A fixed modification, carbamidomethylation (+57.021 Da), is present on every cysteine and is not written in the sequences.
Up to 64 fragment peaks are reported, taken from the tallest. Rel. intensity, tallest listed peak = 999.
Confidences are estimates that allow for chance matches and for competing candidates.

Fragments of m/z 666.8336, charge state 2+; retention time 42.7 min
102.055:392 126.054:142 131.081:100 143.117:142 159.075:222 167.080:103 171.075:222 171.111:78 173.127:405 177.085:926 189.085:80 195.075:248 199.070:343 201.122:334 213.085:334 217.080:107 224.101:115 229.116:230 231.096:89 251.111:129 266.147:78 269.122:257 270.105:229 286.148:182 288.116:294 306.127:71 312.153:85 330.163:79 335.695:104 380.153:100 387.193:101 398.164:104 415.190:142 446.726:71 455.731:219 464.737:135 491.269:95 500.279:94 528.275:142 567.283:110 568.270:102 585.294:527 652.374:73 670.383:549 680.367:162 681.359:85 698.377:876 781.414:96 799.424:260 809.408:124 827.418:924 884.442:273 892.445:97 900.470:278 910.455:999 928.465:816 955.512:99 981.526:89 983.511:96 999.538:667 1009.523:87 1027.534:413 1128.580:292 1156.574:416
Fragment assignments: b8-H2O at 910.455, y2 at 177.085, b7 at 827.418, b6 at 698.377, b8 at 928.465, a9 at 999.538, a6 at 670.383, b5 at 585.294, b10 at 1156.574, b9 at 1027.534, internal TV-CO at 173.127, a1 at 102.055, internal ES-H2O at 199.070, internal ET-H2O at 213.085, internal TV at 201.122, y3-H2O at 288.116, a10 at 1128.580, a8 at 900.470, a7 at 799.424, b2-NH3 at 269.122, internal VE at 229.116, y2-H2O at 159.075, b8-H2O++ at 455.731, b2 at 286.148, b6-H2O at 680.367, internal LG-CO at 143.117, b4 at 528.275, b3 at 415.190, b8++ at 464.737, b7-H2O at 809.408, b5-H2O at 567.283, internal ES at 217.080, b3-NH3 at 398.164, b5-NH3 at 568.270, a3 at 387.193, a4 at 500.279, internal ET at 231.096, b9-H2O at 1009.523, internal ETV-H2O at 312.153, internal ES-CO at 189.085, internal ETV at 330.163, internal LG at 171.111, y3 at 306.127
Sequence: ERELGIETVESA - secure
Molecular formula: C55H93N15O23
Bonds covered: 9 of 11
Source protein: Large ribosomal subunit protein uL29 (rpmC, Q9L0D2)
Location: 63-74
Protein's organism: Streptomyces coelicolor
Measured neutral mass: 1331.653 Da

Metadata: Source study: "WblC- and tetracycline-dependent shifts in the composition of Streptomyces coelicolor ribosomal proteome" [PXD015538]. The sample under study is from Streptomyces coelicolor A3(2). The sample: strain: A3(2); material: 70S ribosome fraction; genotype: wblC deletion mutant; treatment: tetracycline; dose: 0.25 µg/ml; time: 2 h. Proteins were digested with trypsin. MS/MS on Q Exactive, fragmentation by HCD.